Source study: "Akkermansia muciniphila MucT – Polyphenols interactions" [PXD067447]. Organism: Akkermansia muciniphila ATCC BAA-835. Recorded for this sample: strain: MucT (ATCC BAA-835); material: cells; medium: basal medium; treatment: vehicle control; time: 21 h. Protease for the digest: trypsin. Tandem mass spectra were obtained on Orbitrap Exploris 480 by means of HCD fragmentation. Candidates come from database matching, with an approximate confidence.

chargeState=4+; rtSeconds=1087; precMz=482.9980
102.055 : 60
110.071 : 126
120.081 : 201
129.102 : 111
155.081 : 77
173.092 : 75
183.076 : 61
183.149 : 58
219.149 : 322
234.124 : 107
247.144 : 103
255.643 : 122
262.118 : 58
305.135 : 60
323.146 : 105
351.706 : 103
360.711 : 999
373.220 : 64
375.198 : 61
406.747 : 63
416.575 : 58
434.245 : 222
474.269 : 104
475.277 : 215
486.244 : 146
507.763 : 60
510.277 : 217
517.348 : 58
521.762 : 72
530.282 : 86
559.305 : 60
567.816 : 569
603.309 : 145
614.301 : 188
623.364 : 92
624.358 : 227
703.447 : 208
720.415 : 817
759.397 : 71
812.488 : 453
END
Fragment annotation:
  375.198 y3
  474.269 y4
  603.309 y5
  759.397 y7
  486.244 b8^2
  521.762 b9^2
  614.301 b11^2
  102.055 Imm-E
Assignment: RRDWSGVNAQGVEVAER, fairly confident, 90%
PTMs: none
Monoisotopic mass: 1927.9613 Da
Mass error: +0.8 ppm
Matched intensity: 12%
Backbone bonds with an ion: 7 of 16
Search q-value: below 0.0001
Protein: Histidinol dehydrogenase (Amuc_1714, B2UMH6)
Residues: 102-118
Protein's organism: Akkermansia muciniphila
Likely also present: VFPLHTPR [z=2] - b2 247.144, y3 373.220, y4 510.277, y5 623.364, y6 720.415